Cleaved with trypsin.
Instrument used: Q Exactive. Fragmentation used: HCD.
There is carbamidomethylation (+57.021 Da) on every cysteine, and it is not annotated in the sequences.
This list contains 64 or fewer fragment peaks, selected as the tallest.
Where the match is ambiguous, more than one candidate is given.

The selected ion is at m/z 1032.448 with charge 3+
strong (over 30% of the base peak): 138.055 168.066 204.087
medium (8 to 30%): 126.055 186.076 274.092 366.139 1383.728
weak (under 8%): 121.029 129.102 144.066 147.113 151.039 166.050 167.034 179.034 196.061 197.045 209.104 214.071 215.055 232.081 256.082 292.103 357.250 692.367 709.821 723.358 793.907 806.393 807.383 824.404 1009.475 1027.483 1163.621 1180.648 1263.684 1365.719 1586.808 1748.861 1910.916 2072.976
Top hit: HAN[+1913.6770]WTLTPLK at M+1
Est. probability: 90%
Modified residues: an N-glycan of composition HexNAc4Hex5NeuAc1 on N3
Calculated mass: 3093.3171 Da
Explained intensity: 85%
Neutral mass: 3094.322 Da (M+1 peak)
Peak identities:
138.055,oxonium HexNAc fragment
204.087,oxonium HexNAc
168.066,oxonium HexNAc-2H2O
366.139,oxonium HexHexNAc
274.092,oxonium NeuAc-H2O
186.076,oxonium HexNAc-H2O
1383.728,Y1
1180.648,Y0
292.103,oxonium NeuAc
144.066,oxonium HexNAc fragment
692.367,Y1²⁺
1910.916,Y4
357.250,y3
1748.861,Y3
824.404,b7
1586.808,Y2
806.393,b7-H2O
793.907,Y2²⁺
807.383,b7-NH3
2072.976,Y5
129.102,y1-H2O
209.104,b2
147.113,y1
723.358,b6